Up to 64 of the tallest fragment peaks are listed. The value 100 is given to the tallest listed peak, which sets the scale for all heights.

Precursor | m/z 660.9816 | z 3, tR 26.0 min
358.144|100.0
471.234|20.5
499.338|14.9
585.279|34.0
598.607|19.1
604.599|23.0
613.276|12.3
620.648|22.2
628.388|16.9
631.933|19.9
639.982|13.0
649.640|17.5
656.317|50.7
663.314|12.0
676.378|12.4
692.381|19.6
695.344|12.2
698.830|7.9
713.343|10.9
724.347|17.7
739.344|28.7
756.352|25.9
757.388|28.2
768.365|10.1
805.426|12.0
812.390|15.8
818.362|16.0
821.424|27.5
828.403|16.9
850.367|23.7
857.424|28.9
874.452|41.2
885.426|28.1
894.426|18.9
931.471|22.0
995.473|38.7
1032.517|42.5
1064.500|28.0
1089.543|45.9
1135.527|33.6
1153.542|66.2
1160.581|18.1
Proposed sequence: GHYLNATAGTC[+71.0371]EEM[+15.9949]IKR (confidence 45%); else GHYLNATAGTC[+71.0371]EEM[+15.9949]LKR (confidence 45%)
Measured neutral mass: 1979.923 Da
Peak labels (best match):
| m/z | ion |
|---|---|
| 358.14 | b3 |
| 1153.54 | y9 |
| 656.32 | b6 |
| 1089.54 | y9-CH4SO |
| 1032.52 | y8-CH4SO |
| 995.47 | y7 |
| 585.28 | b5 |
| 1135.53 | y9-H2O |
| 857.42 | a9 |
| 739.34 | b7-H2O |
| 885.43 | b9 |
| 821.42 | y6 |
| 931.47 | y7-CH4SO |
| 471.23 | b4 |
| 692.38 | y5 |
| 1160.58 | y10-CH4SO |
| 828.40 | b8 |
| 812.39 | y14(2+) |
| 499.34 | y4-CH4SO |
| 663.31 | y11(2+) |
| 698.83 | y12(2+) |

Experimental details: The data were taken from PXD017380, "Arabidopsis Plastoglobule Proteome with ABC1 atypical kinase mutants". In terms of species, the sample is from Arabidopsis thaliana. Thylakoids pelleted from leaf homogenate; plastoglobules released by sonication and floated on sucrose, lyophilized; SDS-PAGE, lanes cut into 7 or 9 slices, in-gel trypsin digestion; label-free nano-LC-MS/MS on Q Exactive. Conditions of this sample: strain: Col-0; time: 2.5 weeks growth; medium: soil, 16 hour photoperiod. enzyme=trypsin. Acquisition instrument: Q Exactive.